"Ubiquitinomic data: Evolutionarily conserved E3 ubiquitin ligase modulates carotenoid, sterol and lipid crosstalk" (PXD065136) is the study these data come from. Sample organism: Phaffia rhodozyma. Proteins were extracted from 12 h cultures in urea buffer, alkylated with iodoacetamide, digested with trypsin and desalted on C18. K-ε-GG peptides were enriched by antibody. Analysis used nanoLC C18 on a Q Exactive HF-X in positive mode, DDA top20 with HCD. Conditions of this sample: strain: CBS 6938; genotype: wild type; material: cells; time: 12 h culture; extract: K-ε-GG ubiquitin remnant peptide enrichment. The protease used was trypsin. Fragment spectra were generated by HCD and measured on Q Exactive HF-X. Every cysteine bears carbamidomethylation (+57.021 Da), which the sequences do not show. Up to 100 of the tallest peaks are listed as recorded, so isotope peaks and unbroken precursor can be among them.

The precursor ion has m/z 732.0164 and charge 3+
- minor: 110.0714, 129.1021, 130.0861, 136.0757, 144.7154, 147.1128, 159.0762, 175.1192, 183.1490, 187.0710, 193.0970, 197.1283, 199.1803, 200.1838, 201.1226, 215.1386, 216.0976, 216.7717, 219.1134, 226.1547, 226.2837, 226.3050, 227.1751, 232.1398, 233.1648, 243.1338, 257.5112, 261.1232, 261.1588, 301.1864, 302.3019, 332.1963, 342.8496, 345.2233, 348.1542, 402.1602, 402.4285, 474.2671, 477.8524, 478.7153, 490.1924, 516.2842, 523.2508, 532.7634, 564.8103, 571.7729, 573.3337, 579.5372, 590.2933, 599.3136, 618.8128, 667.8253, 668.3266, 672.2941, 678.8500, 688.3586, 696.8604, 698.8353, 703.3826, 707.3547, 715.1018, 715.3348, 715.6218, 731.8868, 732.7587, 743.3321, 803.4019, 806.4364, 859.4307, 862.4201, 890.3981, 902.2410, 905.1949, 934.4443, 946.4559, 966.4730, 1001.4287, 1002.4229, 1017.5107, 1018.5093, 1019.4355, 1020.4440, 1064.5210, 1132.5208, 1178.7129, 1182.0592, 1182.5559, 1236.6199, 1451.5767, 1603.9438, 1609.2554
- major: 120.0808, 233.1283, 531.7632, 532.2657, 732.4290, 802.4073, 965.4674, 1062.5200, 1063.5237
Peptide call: GENEK[GG]AFEIPYNDVEAVR
Confidence in the match: near certain
Modified residues: a diglycine remnant of ubiquitin on K5; Calculated mass: 2193.0338 Da; Precursor error: -2.9 ppm; Intensity explained: 54%; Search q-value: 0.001; Organism: Phaffia rhodozyma; Observed mass: 2193.027 Da
Assignments: y9 (1062.52) | y9++ (531.76) | y9 isotope (1063.52) | y7 (802.41) | y9++ isotope (532.27) | internal PY-CO (233.13) | y8 (965.47) | Imm-F (120.08) | y5 (573.33) | b8 (1019.44) | y8 isotope (966.47) | y1 (175.12) | y9 2nd isotope (1064.52) | y6 (688.36) | Imm-Y (136.08) | y4 (474.27) | internal PY (261.12) | a2 (159.08) | b6 (743.33) | b8 isotope (1020.44) | b9 (1132.52) | b2 (187.07) | internal PYND (490.19) | internal EK[GG]AF (590.29) | b7 (890.40) | internal AFE (348.15) | internal EI-CO (215.14) | internal AF (219.11) | y3 (345.22) | y9++ 2nd isotope (532.76) | y9-NH3++ (523.25) | b8-H2O (1001.43) | b5 (672.29) | internal EI (243.13) | a6 (715.33)